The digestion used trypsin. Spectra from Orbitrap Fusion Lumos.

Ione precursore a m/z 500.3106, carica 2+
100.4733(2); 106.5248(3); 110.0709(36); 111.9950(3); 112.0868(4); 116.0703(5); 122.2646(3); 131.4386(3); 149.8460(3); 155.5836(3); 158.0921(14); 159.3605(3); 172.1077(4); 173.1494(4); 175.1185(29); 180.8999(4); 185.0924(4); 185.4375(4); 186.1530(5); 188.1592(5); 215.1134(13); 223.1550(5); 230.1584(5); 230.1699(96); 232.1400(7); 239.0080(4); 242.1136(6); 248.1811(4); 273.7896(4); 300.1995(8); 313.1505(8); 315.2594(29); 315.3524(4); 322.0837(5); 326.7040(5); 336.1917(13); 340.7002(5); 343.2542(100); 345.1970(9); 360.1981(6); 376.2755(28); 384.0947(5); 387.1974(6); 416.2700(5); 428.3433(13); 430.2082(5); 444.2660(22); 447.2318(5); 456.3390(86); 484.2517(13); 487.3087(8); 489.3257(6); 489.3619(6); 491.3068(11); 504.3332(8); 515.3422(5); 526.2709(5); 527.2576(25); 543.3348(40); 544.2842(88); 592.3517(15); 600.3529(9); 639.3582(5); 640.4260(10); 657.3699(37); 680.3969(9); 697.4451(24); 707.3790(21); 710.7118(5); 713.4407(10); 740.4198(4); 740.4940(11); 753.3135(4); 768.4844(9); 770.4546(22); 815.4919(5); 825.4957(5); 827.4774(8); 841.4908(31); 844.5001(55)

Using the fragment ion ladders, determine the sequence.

Precursor m/z = 500.3106, charge = 2+, neutral mass = 998.607 Da.

The y ladder begins at 19.018 (water plus a proton) and is read from the C-terminus:
y1 175.1185: +156.1007 = R
y2 232.1400: +57.0215 = G
y(n) 360.1981: +128.0581 = a gap (could be Q, or A + G, in either order)
y(n) 447.2318: +87.0337 = S
y(n) 544.2842: +97.0524 = P
y(n) 657.3699: +113.0857 = L/I
What remains between the final y ion and the whole peptide (MH+)? 342.24 = L/I with the terminal +229.16

b ladder, read from the N-terminal end, beginning with a proton (1.007):
b1 343.2542: +342.2469 = L/I with the terminal +229.16
b2 456.3390: +113.0848 = L/I
b4 640.4260: +184.0870 = a gap (could be P + S, in either order)
b5 697.4451: +57.0191 = G
b6 768.4844: +71.0393 = A
b7 825.4957: +57.0113 = G
The last b ion falls 156.11 short of MH+ minus water, which corresponds to R

This spectrum was matched to (+229.16)-LIPSGAGR, which has a computed mass of 998.608 Da. Caveat: nothing in these steps tells L from I.

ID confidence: 99%
Annotated peaks: 112.09 (immonium R-NH3), 158.09 (y1-NH3), 175.12 (y1), 185.09 (int PS), 215.11 (y2-NH3), 230.17 (tag ion), 232.14 (y2), 242.11 (int PSG), 313.15 (int PSGA), 315.26 (a1), 343.25 (b1), 360.20 (y4), 428.34 (a2), 430.21 (y5-NH3), 447.23 (y5), 456.34 (b2), 491.31 (parent-H2O^2), 526.27 (y6-H2O), 527.26 (y6-NH3), 544.28 (y6), 639.36 (y7-H2O), 640.43 (b4), 657.37 (y7), 697.45 (b5), 768.48 (b6), 825.50 (b7)